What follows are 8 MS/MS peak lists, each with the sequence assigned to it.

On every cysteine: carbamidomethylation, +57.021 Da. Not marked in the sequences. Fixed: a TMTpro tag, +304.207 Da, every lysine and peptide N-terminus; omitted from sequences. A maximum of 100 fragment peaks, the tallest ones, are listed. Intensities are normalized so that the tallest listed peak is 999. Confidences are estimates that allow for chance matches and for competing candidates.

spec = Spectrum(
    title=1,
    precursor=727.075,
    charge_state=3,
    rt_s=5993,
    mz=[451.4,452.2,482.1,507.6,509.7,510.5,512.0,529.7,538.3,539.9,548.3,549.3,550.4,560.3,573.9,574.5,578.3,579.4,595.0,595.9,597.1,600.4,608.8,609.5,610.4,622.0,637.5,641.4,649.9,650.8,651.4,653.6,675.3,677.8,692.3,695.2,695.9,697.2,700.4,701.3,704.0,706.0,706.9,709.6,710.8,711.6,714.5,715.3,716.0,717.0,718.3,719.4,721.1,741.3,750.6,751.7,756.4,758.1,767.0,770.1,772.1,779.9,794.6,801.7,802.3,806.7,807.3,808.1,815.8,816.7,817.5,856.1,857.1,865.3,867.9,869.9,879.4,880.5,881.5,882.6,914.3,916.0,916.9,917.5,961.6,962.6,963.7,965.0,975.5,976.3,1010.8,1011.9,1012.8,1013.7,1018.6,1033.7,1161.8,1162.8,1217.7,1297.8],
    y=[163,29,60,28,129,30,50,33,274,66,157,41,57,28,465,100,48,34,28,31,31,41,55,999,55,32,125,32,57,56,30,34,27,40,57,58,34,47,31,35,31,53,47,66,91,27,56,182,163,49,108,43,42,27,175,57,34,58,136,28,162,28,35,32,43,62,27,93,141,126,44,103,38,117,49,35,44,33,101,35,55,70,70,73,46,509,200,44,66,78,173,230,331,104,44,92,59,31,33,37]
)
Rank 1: GSEVGFHGAAPDISVK
Confidence in the match: almost certain, 99%
Mods: only the fixed ones
Formula: C85[13C]14H157N21[15N]4O29
Protein: Neuroblast differentiation-associated protein AHNAK (AHNAK, Q09666)
Neutral mass: 2178.203 Da
Residues whose order the peaks leave open: G1-E3, V4-F6, P11-D12
Assignments: {"451.4": "y1", "452.2": "y1 isotope", "538.3": "b8(2+)", "573.9": "b9(2+)", "578.3": "b3", "609.5": "b10(2+)", "637.5": "y3", "715.3": "b12(2+)", "750.6": "y4", "751.7": "y4 isotope", "772.1": "b13(2+)", "815.8": "b14(2+)", "856.1": "b15-H2O(2+)", "865.3": "b15(2+)", "881.5": "b6", "882.6": "b6 isotope", "962.6": "y6", "963.7": "y6 isotope", "1018.6": "b7", "1033.7": "y7", "1161.8": "y9", "1162.8": "y9 isotope", "1217.7": "b10"}

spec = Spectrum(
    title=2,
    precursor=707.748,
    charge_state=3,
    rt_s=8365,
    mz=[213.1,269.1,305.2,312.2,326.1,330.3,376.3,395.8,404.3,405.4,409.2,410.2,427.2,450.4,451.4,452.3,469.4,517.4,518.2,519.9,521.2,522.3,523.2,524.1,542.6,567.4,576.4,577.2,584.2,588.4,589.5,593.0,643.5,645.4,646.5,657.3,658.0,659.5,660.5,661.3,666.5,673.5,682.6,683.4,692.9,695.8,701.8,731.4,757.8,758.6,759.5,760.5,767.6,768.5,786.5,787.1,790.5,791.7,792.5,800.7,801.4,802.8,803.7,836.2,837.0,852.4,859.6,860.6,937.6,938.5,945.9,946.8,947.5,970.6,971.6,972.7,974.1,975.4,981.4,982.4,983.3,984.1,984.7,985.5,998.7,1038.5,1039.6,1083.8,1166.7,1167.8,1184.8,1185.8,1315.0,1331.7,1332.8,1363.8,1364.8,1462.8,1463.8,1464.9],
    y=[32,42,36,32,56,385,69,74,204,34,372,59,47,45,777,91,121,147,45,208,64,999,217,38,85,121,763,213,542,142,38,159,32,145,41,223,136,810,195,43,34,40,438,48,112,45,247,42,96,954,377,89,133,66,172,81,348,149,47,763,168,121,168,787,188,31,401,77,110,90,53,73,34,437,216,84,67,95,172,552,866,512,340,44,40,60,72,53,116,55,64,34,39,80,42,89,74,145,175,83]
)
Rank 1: VIAGLPDLTFMHAK
Confidence in the match: almost certain, 99%
Mods: only the fixed ones
Formula: C86[13C]14H163N19[15N]4O24S
Protein: Aftiphilin (AFTPH, Q6ULP2)
Neutral mass: 2120.222 Da
Residues whose order the peaks leave open: P6-D7
Assignments: {"330.3": "y3(2+)", "376.3": "a1", "395.8": "y4(2+)", "404.3": "b1", "405.4": "b1 isotope", "451.4": "y1", "452.3": "y1 isotope", "469.4": "y5(2+)", "517.4": "b2", "518.2": "b2 isotope", "519.9": "y6(2+)", "522.3": "y2", "523.2": "y2 isotope", "542.6": "b8(2+)", "567.4": "y7-H2O(2+) or y13-H2O(3+)", "576.4": "y7(2+)", "584.2": "b9-H2O(2+)", "588.4": "b3", "589.5": "b3 isotope", "593.0": "b9(2+)", "645.4": "b4", "646.5": "b4 isotope", "659.5": "y3", "660.5": "y3 isotope", "666.5": "b10(2+)", "673.5": "y9-H2O(2+)", "682.6": "y9(2+)", "701.8": "p-H2O(3+)", "758.6": "b5", "759.5": "b5 isotope", "767.6": "y11(2+)", "790.5": "y4", "791.7": "y4 isotope", "800.7": "b12(2+)", "802.8": "y12(2+)", "836.2": "b13(2+)", "859.6": "y13(2+)", "937.6": "y5", "970.6": "b7", "971.6": "b7 isotope", "1038.5": "y6", "1083.8": "b8", "1166.7": "b9-H2O", "1167.8": "b9-H2O isotope", "1184.8": "b9", "1185.8": "b9 isotope", "1331.7": "b10", "1332.8": "b10 isotope", "1363.8": "y9", "1364.8": "y9 isotope", "1462.8": "b11"}

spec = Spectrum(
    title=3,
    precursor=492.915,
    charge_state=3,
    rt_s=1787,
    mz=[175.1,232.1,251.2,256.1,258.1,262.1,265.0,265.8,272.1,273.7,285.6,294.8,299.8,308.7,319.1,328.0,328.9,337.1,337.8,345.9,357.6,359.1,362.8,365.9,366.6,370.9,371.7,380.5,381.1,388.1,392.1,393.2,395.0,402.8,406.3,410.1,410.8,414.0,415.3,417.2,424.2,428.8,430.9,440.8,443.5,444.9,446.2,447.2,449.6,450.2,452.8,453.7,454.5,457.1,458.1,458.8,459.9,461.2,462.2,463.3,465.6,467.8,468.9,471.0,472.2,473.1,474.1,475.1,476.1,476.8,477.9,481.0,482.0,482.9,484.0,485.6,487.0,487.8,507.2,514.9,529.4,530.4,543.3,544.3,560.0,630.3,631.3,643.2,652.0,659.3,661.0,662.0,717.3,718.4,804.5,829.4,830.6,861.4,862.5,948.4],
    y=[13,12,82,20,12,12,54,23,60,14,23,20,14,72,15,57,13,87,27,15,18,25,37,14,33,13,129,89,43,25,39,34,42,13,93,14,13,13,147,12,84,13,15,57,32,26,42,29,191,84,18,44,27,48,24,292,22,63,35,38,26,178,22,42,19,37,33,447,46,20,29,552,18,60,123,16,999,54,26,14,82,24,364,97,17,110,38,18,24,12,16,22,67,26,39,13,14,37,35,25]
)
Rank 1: SHSGSSSPSPSR
Confidence in the match: almost certain, 99%
Mods: only the fixed ones
Formula: C53[13C]7H98N18[15N]2O23
Protein: Serine/arginine repetitive matrix protein 2 (SRRM2, Q9UQ35)
Neutral mass: 1475.723 Da
Residues whose order the peaks leave open: S9-R12
Assignments: {"337.1": "b4(2+)", "380.5": "b5(2+)", "392.1": "b1", "415.3": "b6-H2O(2+)", "424.2": "b6(2+)", "446.2": "y4", "458.8": "b7-H2O(2+)", "467.8": "b7(2+)", "475.1": "y10(2+)", "487.0": "p-H2O(3+)", "529.4": "b2", "530.4": "b2 isotope", "543.3": "y5", "544.3": "y5 isotope", "630.3": "y6", "631.3": "y6 isotope", "717.3": "y7", "718.4": "y7 isotope", "804.5": "y8", "861.4": "y9", "948.4": "y10"}

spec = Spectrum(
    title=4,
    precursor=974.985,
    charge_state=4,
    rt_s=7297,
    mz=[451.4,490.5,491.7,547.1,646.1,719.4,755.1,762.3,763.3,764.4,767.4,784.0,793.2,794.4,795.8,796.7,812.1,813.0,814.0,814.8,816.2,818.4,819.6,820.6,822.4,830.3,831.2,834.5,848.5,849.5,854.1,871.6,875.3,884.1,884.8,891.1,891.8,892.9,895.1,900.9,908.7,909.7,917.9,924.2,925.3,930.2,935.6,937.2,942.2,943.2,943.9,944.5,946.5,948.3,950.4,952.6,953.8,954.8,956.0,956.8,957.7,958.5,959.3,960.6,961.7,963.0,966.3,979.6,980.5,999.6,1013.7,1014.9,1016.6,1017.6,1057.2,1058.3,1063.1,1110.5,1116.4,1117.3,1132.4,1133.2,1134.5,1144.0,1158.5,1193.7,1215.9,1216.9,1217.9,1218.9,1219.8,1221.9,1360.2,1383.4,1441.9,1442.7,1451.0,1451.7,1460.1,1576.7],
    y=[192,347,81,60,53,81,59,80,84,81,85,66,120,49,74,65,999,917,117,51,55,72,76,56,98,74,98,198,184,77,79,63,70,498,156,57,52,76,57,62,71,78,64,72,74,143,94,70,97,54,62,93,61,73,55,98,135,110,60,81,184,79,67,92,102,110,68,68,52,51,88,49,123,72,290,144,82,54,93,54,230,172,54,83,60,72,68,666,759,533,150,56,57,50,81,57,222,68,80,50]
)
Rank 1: GEEVEPAPIVDSGTVSDQDSCLQSLPDCGVK
Confidence in the match: highly likely, 90%
Mods: only the fixed ones
Formula: C151[13C]14H268N38[15N]4O61S2
Protein: A-kinase anchor protein 13 (AKAP13, Q12802)
Neutral mass: 3895.911 Da
Residues whose order the peaks leave open: G1-V4, P6-A7, P8-V15, D17-L25, P26-D27, C28-V30
Assignments: {"451.4": "y1", "490.5": "y6(2+)", "719.4": "b4", "767.4": "y4", "848.5": "b5", "849.5": "b5 isotope", "884.1": "b15-H2O(2+)", "979.6": "y6", "980.5": "y6 isotope", "1013.7": "y15(2+)", "1016.6": "b7", "1017.6": "b7 isotope", "1057.2": "y16(2+)", "1451.0": "b25-H2O(2+)", "1460.1": "b25(2+)"}

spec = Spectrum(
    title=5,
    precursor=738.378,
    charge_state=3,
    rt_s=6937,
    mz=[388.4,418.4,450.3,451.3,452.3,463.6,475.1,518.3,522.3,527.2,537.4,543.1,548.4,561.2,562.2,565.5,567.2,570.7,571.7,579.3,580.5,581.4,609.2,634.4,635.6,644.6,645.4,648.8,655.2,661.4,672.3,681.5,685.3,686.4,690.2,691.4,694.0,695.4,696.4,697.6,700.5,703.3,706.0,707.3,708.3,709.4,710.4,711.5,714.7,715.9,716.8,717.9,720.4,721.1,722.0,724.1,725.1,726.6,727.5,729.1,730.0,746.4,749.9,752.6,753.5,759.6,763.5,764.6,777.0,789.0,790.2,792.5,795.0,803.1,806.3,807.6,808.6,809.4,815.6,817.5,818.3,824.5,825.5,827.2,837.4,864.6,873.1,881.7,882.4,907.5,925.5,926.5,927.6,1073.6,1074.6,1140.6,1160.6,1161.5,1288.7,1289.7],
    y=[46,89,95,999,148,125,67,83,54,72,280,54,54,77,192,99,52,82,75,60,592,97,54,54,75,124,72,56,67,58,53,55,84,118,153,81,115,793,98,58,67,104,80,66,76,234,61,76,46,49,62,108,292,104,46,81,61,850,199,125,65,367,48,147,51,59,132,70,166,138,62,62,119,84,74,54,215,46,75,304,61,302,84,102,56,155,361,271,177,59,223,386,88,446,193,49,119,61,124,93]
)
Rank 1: ISEEYFSQTDEEK
Confidence in the match: almost certain, 99%
Mods: only the fixed ones
Formula: C85[13C]14H151N17[15N]4O35
Protein: High affinity cAMP-specific and IBMX-insensitive 3',5'-cyclic phosphodiesterase 8A (PDE8A, O60658)
Neutral mass: 2212.112 Da
Residues whose order the peaks leave open: S2-E3
Assignments: {"418.4": "b1", "451.3": "y1", "452.3": "y1 isotope", "518.3": "y6-H2O(2+)", "537.4": "b6(2+)", "570.7": "y7(2+)", "580.5": "y2", "581.4": "y2 isotope", "634.4": "b3", "686.4": "b9-H2O(2+)", "695.4": "b9(2+)", "709.4": "y3", "710.4": "y3 isotope", "763.5": "b4", "764.6": "b4 isotope", "808.6": "b11-H2O(2+)", "817.5": "b11(2+)", "824.5": "y4", "825.5": "y4 isotope", "873.1": "b12-H2O(2+)", "882.4": "b12(2+)", "907.5": "y5-H2O", "925.5": "y5", "926.5": "b5", "927.6": "b5 isotope", "1073.6": "b6", "1074.6": "b6 isotope", "1140.6": "y7", "1160.6": "b7", "1161.5": "b7 isotope", "1288.7": "b8", "1289.7": "b8 isotope"}

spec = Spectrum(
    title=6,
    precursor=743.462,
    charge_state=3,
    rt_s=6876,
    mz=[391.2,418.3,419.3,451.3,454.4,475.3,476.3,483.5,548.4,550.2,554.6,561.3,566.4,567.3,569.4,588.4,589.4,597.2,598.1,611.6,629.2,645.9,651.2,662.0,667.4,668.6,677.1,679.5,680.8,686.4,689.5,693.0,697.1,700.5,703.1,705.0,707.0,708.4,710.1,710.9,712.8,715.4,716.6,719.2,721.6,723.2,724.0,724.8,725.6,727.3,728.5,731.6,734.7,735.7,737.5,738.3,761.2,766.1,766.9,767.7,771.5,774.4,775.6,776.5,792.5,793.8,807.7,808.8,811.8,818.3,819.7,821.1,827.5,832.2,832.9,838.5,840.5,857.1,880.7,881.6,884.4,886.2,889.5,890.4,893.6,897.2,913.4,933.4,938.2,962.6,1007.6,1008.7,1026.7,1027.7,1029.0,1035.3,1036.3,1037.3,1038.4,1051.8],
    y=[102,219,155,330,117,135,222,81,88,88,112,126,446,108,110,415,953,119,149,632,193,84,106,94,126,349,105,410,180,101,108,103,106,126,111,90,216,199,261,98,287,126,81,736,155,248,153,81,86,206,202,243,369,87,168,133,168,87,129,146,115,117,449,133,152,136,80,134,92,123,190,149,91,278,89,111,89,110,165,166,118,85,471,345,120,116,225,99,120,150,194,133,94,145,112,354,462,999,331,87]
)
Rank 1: KAVSNINTLLDK
Confidence in the match: almost certain, 99%
Mods: only the fixed ones
Formula: C81[13C]21H177N19[15N]6O28
Protein: E3 ubiquitin-protein ligase UBR4 (UBR4, Q5T4S7)
Neutral mass: 2227.364 Da
Residues whose order the peaks leave open: K1-I6
Assignments: {"451.3": "y1", "566.4": "y2", "567.3": "y2 isotope", "611.6": "b6(2+)", "668.6": "b7(2+)", "679.5": "y3", "719.2": "b8(2+)", "775.6": "b9(2+)", "792.5": "y4", "832.2": "b10(2+)", "889.5": "b11(2+)", "893.6": "y5", "1007.6": "y6", "1008.7": "y6 isotope"}

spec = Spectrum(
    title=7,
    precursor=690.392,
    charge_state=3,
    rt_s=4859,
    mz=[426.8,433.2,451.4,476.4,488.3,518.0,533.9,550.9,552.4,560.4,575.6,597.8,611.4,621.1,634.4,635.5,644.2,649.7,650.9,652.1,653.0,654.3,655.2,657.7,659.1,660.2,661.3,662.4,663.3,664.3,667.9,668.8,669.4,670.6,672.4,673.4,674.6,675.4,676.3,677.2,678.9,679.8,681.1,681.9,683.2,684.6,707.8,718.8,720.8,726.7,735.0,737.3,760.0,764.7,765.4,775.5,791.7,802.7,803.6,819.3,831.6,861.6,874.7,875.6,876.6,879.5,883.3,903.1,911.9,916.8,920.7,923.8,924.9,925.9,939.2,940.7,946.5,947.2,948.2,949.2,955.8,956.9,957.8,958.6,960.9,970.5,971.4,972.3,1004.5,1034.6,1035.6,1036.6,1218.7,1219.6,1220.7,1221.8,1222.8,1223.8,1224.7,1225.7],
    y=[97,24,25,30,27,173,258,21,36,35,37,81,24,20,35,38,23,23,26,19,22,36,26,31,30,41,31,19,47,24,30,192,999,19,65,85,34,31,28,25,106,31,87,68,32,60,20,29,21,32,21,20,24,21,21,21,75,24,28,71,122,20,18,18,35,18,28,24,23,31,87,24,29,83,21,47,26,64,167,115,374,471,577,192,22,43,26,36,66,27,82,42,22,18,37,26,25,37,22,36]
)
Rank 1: QSLSSIDKNPSER
Confidence in the match: highly likely, 90%
Mods: only the fixed ones
Formula: C75[13C]14H151N21[15N]4O30
Protein: Brefeldin A-inhibited guanine nucleotide-exchange protein 2 (ARFGEF2, Q9Y6D5)
Neutral mass: 2068.154 Da
Residues whose order the peaks leave open: S2-I6, K8-N9, P10-E12
Assignments: {"433.2": "b1", "488.3": "y4", "518.0": "y6(2+)", "920.7": "b6", "948.2": "b12(2+)", "1034.6": "y6", "1035.6": "b7", "1036.6": "b7 isotope"}

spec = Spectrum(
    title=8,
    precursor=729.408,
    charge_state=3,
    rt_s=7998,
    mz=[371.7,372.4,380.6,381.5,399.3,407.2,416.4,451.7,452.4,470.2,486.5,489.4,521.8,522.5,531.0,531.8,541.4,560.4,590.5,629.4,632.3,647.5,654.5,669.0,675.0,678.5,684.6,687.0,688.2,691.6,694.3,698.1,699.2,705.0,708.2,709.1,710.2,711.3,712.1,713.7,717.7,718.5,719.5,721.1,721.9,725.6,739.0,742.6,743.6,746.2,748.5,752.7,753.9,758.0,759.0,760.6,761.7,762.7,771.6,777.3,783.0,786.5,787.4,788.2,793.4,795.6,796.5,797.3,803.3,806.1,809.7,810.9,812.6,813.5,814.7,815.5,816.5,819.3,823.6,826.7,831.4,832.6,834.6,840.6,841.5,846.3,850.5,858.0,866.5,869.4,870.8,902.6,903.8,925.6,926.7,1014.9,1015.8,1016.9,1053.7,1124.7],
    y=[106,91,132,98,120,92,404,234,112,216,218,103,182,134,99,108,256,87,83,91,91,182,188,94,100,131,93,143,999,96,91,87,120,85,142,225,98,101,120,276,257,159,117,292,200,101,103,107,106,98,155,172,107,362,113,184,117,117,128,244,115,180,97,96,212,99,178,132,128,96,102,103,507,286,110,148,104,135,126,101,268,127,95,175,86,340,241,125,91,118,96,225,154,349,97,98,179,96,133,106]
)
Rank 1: LAASLAACAQLSALAASHR
Confidence in the match: almost certain, 99%
Mods: only the fixed ones
Formula: C87[13C]7H161N27[15N]2O28S
Protein: E3 ubiquitin-protein ligase HERC2 (HERC2, O95714)
Neutral mass: 2185.202 Da
Residues whose order the peaks leave open: L1-A2, S17-R19
Assignments: {"399.3": "y3", "416.4": "b6(2+)", "470.2": "y4", "489.4": "b2", "541.4": "y5", "560.4": "b3", "629.4": "b4-H2O", "647.5": "b4", "654.5": "y6", "678.5": "y13(2+)", "688.2": "b11(2+)", "725.6": "y7", "758.0": "b13-H2O(2+)", "760.6": "b5", "761.7": "b5 isotope", "812.6": "y8", "813.5": "y8 isotope", "823.6": "b14(2+)", "902.6": "b7", "903.8": "b7 isotope", "925.6": "y9", "926.7": "y9 isotope", "1053.7": "y10", "1124.7": "y11"}

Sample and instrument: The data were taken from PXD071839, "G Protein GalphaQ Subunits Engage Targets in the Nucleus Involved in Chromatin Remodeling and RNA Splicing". Species of origin: Homo sapiens. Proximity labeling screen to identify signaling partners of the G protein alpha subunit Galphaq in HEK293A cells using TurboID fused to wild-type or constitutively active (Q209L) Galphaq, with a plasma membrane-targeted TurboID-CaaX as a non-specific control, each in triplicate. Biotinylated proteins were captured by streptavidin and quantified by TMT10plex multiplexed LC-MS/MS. Sample conditions: strain: HEK293A; material: cells; extract: streptavidin pulldown of biotinylated proteins; multiplexed conditions: Galphaq(Q209L)-TurboID, Galphaq(wild type)-TurboID, TurboID-CaaX control. Protease: trypsin. The mass spectrometer used was Orbitrap Fusion, with CID as the fragmentation method. Fragment tolerance: 0.5 m/z.